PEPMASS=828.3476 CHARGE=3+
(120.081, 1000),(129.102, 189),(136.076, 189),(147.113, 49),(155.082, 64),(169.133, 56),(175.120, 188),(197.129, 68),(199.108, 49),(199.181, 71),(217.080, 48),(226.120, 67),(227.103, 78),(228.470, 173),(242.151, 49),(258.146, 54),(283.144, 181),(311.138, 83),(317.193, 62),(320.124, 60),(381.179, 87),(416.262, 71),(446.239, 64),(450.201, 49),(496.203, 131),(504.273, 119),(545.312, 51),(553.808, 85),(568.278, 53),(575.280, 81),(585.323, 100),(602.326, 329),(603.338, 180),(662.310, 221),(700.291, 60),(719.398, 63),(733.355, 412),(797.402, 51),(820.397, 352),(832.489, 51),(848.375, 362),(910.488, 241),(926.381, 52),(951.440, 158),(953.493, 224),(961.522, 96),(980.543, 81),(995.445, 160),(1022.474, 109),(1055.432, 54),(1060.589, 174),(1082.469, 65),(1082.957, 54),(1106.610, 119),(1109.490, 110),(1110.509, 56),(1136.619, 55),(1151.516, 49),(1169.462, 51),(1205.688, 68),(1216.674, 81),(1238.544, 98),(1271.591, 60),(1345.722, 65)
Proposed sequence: DGFPGPEDFGPEENFDASEEAAR
Est. probability: 99%
Also possible: none close
PTMs: none; Chemical formula: C107H147N27O42; Monoisotopic mass: 2482.0197 Da; Precursor error: +0.5 ppm; Bonds covered: 12 of 22; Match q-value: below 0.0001; From protein: pre-mRNA 3' end processing protein WDR33 (WDR33, Q9C0J8); Taxon: Homo sapiens; Measured neutral mass: 2482.021 Da; Stretches of unproven order: D1-F3, P4-E7, D8-E12
Annotated peaks:
* 120.08 = immonium F
* 175.12 = y1
* 317.19 = y3
* 320.12 = b3
* 381.18 = internal-PGPE
* 446.24 = y4
* 496.20 = internal-PGPED
* 575.28 = y5
* 662.31 = y6
* 700.29 = b7
* 733.36 = y7
* 848.38 = y8
* 995.45 = y9
* 1082.47 = y20++
* 1109.49 = y10
* 1238.54 = y11
Another precursor seems to contribute: LLDKDPDLPVVVVANKQDLSEAMSMGELQR (4+, m/z 828.43): y3 416.26, b5 585.32, y5 602.33, b7 797.40, y7 820.40, b8 910.49, y8 951.44, y9 1022.47, b10 1106.61, y10 1151.52, b11 1205.69

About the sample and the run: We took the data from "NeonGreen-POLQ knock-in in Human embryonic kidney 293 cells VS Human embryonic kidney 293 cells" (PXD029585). Organism of origin: Homo sapiens. The sample: strain: HEK-293T; material: nuclear extract; extract: mNeonGreen-Trap immunoprecipitation. Proteolytic enzyme: trypsin. Instrument and fragmentation method: Orbitrap Exploris 480, HCD.